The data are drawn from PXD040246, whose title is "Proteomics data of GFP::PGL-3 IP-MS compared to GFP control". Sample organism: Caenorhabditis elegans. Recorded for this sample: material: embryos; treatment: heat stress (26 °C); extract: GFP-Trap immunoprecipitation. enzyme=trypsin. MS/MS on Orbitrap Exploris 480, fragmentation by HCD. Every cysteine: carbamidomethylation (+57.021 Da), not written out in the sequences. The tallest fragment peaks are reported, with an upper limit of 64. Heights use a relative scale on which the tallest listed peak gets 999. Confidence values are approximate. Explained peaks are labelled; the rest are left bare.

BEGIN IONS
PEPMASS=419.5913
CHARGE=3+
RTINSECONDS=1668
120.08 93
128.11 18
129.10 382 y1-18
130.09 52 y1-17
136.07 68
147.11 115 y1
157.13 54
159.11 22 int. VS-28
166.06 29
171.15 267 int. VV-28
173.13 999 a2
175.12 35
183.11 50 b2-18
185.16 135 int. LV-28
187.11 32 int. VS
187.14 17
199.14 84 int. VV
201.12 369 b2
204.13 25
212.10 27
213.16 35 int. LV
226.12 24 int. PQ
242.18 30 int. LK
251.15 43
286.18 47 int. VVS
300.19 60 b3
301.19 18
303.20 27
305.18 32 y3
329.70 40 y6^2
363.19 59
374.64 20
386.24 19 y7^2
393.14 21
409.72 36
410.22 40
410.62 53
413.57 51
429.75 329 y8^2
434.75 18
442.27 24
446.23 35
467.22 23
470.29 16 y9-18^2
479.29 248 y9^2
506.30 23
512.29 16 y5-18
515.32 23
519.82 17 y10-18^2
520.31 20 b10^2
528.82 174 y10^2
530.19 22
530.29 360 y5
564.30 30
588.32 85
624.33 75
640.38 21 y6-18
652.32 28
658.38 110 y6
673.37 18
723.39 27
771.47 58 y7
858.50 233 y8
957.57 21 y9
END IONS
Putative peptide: SLVVSLKPQSAK, secure
Formula: C56H101N15O17; Theoretical neutral mass: 1255.7500 Da; Cleavages seen: 9 of 11; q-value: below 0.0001